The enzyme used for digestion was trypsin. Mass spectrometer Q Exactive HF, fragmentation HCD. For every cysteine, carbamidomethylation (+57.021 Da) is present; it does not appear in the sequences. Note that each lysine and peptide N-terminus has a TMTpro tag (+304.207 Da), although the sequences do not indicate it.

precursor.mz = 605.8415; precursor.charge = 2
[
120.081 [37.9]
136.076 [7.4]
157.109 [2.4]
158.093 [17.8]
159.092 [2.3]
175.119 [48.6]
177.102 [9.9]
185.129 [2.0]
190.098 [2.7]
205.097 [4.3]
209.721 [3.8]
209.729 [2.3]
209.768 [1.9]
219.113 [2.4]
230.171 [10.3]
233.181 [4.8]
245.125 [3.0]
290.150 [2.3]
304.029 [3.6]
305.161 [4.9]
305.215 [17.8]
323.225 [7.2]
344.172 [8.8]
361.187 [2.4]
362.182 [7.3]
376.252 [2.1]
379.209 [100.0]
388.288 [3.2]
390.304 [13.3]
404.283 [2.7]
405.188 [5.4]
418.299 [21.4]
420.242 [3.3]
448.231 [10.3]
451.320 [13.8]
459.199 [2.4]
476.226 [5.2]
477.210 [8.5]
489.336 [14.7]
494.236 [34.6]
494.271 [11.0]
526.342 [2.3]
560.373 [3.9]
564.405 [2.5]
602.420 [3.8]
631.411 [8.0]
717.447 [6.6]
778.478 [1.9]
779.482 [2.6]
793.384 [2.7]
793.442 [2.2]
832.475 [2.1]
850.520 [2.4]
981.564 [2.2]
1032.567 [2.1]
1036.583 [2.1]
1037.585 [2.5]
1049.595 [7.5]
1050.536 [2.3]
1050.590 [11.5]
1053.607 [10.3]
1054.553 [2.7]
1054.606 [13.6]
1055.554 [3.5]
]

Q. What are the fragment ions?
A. 175.119 -> y1, 379.209 -> y3, 494.236 -> y4, 793.384 -> y7, 418.299 -> b1, 489.336 -> b2, 602.420 -> b3, 717.447 -> b4, 832.475 -> b5, 157.109 -> y1-H2O, 158.093 -> y1-NH3, 305.161 -> y2-NH3, 362.182 -> y3-NH3, 476.226 -> y4-H2O, 477.210 -> y4-NH3, 390.304 -> a1, 177.102 -> internal GF-CO, 185.129 -> internal AI, 205.097 -> internal GF, 120.081 -> imm(F), 305.215 -> tag ion

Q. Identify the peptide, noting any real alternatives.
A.
* IAIDN[+0.9840]GFR 0.99